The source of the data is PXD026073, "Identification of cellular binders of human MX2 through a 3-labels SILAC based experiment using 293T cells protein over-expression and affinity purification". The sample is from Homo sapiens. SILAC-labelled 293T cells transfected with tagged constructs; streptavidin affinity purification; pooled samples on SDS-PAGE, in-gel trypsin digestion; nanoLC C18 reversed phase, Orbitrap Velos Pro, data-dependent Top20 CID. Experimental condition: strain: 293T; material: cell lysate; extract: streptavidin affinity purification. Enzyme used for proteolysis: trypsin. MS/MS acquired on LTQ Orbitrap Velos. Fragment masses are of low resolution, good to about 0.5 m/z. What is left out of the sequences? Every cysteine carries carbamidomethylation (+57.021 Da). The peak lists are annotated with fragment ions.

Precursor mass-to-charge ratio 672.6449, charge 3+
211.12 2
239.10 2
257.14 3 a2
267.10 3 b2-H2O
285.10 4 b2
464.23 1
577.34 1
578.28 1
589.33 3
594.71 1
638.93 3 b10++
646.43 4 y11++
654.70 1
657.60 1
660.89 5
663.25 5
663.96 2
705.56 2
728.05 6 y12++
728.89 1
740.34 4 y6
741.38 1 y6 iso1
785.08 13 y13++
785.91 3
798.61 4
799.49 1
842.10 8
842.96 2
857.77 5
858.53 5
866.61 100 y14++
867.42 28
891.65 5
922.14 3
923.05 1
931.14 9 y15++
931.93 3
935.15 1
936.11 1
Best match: (+42.01)-LEYNYNSHNVYIMADK
Match probability: 0.80
Precursor neutral mass: 2014.913 Da